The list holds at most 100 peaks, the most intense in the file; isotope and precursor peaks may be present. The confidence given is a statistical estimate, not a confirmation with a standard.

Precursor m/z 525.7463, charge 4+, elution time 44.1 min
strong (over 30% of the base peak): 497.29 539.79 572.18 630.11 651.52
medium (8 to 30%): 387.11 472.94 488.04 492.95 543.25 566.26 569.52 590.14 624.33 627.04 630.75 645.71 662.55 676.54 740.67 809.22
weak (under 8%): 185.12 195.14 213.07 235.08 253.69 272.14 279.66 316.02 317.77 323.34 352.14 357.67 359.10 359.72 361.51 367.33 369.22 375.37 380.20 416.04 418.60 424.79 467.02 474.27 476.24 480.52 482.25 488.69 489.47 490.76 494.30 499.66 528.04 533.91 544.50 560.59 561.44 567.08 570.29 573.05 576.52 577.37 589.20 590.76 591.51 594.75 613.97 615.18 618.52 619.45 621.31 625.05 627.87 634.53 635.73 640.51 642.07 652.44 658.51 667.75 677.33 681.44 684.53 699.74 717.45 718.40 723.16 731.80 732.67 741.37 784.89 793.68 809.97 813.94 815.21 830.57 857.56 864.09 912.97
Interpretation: DPC[Propionamide]PHQVDC[Carbamidomethyl]FLSRPTEK
Conf.: 0.90
Matched intensity: 41% | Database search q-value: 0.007 | Neutral mass: 2098.956 Da
Peak assignments: 195.14: b2-H2O; 213.07: b2; 387.11: b3; 474.27: y4; 539.79: y13^3+; 543.25: b13^3+; 569.52: y9^2+; 572.18: y14^3+; 621.31: b5; 627.04: y10^2+ or b10-H2O^2+; 630.11: y15^3+ or y5; 662.55: y16^3+; 676.54: y11^2+; 717.45: y6; 740.67: y12^2+; 809.22: y13^2+; 813.94: b13^2+; 857.56: y14^2+

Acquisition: Organisms in this study: Mus musculus and Rattus norvegicus. Conditions of this sample: material: brain membrane fraction; treatment: affinity purification with anti-XKR6; method: Orbitrap Elite, CID top10. Digest: trypsin. Expect fragment mass errors of up to 0.5 m/z.